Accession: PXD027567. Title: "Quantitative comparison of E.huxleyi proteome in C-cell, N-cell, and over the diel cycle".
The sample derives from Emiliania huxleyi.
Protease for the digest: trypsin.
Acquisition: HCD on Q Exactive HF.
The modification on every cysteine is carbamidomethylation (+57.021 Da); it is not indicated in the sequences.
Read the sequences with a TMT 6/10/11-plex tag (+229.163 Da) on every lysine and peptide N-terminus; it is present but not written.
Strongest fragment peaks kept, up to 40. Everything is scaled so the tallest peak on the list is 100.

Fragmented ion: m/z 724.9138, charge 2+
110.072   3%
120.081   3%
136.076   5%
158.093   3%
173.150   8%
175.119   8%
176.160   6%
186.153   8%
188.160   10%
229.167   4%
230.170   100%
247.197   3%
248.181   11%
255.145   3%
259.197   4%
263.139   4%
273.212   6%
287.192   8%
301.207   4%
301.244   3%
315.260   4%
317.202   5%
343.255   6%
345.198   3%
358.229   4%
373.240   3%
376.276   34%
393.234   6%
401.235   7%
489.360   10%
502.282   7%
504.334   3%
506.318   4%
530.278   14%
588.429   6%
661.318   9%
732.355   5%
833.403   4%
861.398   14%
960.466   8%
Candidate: GNEMAEVLK
Assignment confidence: very strong
Lower-ranked matches: none
Modified residues: only the fixed ones | Molecular formula: C57[13C]8H111N13[15N]2O19S | Calculated monoisotopic mass: 1447.8110 Da | Precursor error: +1.4 ppm | Matched intensity: 64% | Bonds covered: 8 of 8 | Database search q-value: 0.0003 | Neutral mass: 1447.813 Da
Explained peaks:
230.170 → intact tag
259.197 → a1
287.192 → b1
373.240 → a2
376.276 → y1
401.235 → b2
489.360 → y2
502.282 → a3
530.278 → b3
588.429 → y3
661.318 → b4
732.355 → b5
833.403 → a6
861.398 → b6
960.466 → b7